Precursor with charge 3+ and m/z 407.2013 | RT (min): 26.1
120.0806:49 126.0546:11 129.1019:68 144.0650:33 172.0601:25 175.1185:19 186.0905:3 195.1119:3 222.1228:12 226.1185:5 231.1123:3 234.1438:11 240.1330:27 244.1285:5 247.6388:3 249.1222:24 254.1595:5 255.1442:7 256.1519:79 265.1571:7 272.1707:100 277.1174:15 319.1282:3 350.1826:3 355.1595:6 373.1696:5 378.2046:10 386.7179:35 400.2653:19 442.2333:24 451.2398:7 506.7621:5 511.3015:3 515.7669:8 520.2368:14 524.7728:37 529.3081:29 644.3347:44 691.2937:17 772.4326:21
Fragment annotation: y(1)+ = 175.1185, y(2)+ = 272.1707, y(3)+ = 400.2653, y(4)+ = 529.3081, y(4)++ = 265.1571, y(5)+ = 644.3347, y(6)+ = 772.4326, y(6)++ = 386.7179, y(7)++ = 451.2398, y(8)++ = 524.7728, y(8)+++ = 350.1826, b(1)+ = 172.0601, b(2)+ = 319.1282, b(5)+ = 691.2937, y(2)-H2O+ = 254.1595, y(2)-NH3+ = 255.1442, y(4)-H2O+ = 511.3015, y(4)-H2O++ = 256.1519, y(6)-NH3++ = 378.2046, y(7)-H2O++ = 442.2333, y(8)-H2O++ = 515.7669, a(1)+ = 144.0650, KD internal = 244.1285, FE-CO internal = 249.1222, FE internal = 277.1174, EKD-H2O internal = 355.1595, EKD internal = 373.1696, FEKD internal = 520.2368, Imm-F = 120.0806
First choice: (ac)-EFEKDEKPR (confidence 0.99)
Calculated monoisotopic mass: 1218.5881 Da | Mass error: -4.9 ppm | Explained intensity: 81% | Protein: Peptidyl-prolyl cis-trans isomerase FKBP7 (FKBP7, Q9Y680) | Position in protein: 177-185 | Protein's organism: Homo sapiens

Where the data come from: Sample organism: Homo sapiens. Enzyme: trypsin. Precursor fragmentation: HCD.